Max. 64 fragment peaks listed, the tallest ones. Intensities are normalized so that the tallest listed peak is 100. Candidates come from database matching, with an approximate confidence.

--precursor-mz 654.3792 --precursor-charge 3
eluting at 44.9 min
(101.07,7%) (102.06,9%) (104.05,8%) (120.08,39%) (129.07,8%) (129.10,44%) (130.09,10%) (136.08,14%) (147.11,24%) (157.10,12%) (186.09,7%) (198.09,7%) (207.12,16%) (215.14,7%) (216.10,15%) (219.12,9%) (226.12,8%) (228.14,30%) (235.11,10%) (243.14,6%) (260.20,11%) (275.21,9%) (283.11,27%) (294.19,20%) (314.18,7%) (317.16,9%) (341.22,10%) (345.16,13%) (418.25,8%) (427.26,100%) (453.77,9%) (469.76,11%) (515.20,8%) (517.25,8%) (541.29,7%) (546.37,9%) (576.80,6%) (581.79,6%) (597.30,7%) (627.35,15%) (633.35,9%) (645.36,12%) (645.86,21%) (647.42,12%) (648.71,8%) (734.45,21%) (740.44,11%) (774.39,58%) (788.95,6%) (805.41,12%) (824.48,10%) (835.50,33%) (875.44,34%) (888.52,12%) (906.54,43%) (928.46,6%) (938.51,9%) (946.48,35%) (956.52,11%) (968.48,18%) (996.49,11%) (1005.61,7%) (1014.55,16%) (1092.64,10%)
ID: ANKAELIESVATSTGLTKK
Assignment confidence: almost certain
Precursor mass error: +16.1 ppm; Bond coverage: 14 of 18; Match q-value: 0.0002; Order taken from the database: A1-N2, E5-L6, G15-T17
Assigned peaks:
* 427.26 = int(AELI)
* 129.10 = y1-18
* 906.54 = y9
* 835.50 = y8
* 147.11 = y1
* 734.45 = y7
* 627.35 = b6
* 647.42 = y6
* 888.52 = y17^2
* 740.44 = b7
* 956.52 = b9
* 469.76 = b9-18^2
* 824.48 = y16^2
* 130.09 = y1-17
* 1092.64 = y11
* 938.51 = b9-18
* 275.21 = y2
* 546.37 = y5
* 102.06 = imm E
* 453.77 = y9^2
* 418.25 = y8^2
* 648.71 = prec-17^3
* 314.18 = b6^2
* 186.09 = b2
* 1005.61 = y10
* 788.95 = y15^2
Probable second peptide in the scan: GASFATPNMGDIK, 2+, precursor 654.83. Ions: b2 129.07, b3 216.10, y2 260.20, y7 774.39, y8 875.44, y9 946.48

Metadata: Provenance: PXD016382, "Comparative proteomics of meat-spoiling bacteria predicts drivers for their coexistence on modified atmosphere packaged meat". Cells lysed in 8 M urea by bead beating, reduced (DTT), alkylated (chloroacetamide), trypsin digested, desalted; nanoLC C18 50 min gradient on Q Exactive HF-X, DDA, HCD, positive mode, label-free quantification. Sample details: material: bacterial cells; medium: meat simulation medium; time: exponential growth phase. Digestion was done with trypsin. Instrument: Q Exactive HF-X (fragmentation by HCD).